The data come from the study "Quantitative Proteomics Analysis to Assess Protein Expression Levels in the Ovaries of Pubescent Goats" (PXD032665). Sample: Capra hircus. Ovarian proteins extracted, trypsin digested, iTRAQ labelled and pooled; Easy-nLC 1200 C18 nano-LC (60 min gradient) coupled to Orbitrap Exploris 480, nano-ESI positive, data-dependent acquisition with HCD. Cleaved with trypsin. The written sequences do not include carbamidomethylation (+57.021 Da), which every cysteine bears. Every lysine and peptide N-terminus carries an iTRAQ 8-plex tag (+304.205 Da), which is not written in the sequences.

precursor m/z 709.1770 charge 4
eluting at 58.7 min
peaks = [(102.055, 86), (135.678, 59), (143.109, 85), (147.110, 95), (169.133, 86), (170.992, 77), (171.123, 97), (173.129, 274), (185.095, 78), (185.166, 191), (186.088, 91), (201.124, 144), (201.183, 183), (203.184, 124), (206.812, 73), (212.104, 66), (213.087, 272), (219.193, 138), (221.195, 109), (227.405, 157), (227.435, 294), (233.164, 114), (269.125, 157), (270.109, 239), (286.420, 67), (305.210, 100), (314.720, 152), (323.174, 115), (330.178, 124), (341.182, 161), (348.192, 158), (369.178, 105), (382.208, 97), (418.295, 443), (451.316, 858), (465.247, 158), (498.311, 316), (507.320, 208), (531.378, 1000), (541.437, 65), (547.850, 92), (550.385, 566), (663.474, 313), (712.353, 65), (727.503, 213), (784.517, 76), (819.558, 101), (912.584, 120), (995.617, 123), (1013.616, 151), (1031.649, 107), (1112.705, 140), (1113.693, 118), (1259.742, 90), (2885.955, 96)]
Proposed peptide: LLPVGQTVFISIETPDGVLVK, 99%
Error: -1.3 ppm
Bond coverage: 13 of 20
Neutral mass: 2832.679 Da
Order taken from the database: P3-V4, I10-T14, P15-D16, G17-V18
Fragment ions: y1 +K at 451.316 | y2 +V at 550.385 | y3 +L at 663.474 | y5 +GV at 819.558 | y7 +PD at 1031.649 | b1 +L at 418.295 | b2 +L at 531.378 | b4 +PV at 727.503 | b5 +G at 784.517 | b6 +Q at 912.584 | b7 +T at 1013.616 | b8 +V at 1112.705 | b9 +F at 1259.742 | y7-H2O++ at 507.320 | b7-H2O at 995.617 | internal TV-CO at 173.129 | internal GQ at 186.088 | internal TV at 201.124 | internal PD at 213.087 | internal PDG at 270.109 | internal TVF-H2O at 330.178 | internal TVF at 348.192 | internal PDGV at 369.178 | internal PVGQ at 382.208 | E immonium at 102.055 | whole tag at 305.210